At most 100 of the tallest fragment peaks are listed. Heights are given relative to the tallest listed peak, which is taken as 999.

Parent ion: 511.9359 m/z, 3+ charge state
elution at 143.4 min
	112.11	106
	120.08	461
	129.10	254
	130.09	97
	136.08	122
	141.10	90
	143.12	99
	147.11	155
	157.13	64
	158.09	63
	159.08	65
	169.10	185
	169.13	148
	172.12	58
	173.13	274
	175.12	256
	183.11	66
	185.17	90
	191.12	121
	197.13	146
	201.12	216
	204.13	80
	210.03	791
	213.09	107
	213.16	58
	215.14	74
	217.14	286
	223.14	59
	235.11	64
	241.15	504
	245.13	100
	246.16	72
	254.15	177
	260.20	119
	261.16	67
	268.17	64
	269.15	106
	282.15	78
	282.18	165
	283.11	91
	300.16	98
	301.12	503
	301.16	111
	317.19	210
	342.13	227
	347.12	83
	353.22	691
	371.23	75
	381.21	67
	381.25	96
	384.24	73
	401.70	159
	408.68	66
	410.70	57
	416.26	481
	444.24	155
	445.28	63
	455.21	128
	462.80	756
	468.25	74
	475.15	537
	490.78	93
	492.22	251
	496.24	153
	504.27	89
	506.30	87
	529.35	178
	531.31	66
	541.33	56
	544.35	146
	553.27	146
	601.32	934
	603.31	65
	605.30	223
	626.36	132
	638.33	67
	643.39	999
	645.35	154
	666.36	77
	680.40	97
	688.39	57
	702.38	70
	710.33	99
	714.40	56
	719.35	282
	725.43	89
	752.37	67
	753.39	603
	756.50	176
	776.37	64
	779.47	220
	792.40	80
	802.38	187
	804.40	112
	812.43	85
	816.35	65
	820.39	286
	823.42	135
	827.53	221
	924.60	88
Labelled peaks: 147.11 [y1 +K] | 260.20 [y2 +L] | 504.27 [y4 +DE] | 601.32 [y5 +P] | 301.16 [y5^2] | 714.40 [y6 +L] | 492.22 [b3 +[+57.0215]-RYD] | 605.30 [b4 +L] | 719.35 [b5 +N] | 820.39 [b6 +T] | 410.70 [b6^2] | 129.10 [y1-H2O] | 130.09 [y1-NH3] | 371.23 [y3-H2O] | 802.38 [b6-H2O] | 401.70 [b6-H2O^2] | 792.40 [a6] | 136.08 [Y immonium]
Likeliest peptide: [+57.0215]-RYDLNTLPDELK
Assignment confidence: low, 55%
Other possibilities: RYD[+57.0215]LNTLPDELK - very low, 10%

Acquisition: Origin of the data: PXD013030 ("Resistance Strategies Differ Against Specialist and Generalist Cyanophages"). Sample conditions: organism: Synechococcus; treatment: cyanophage infection. Enzymatic digestion was performed using trypsin. How were the spectra acquired? On Q Exactive, using HCD.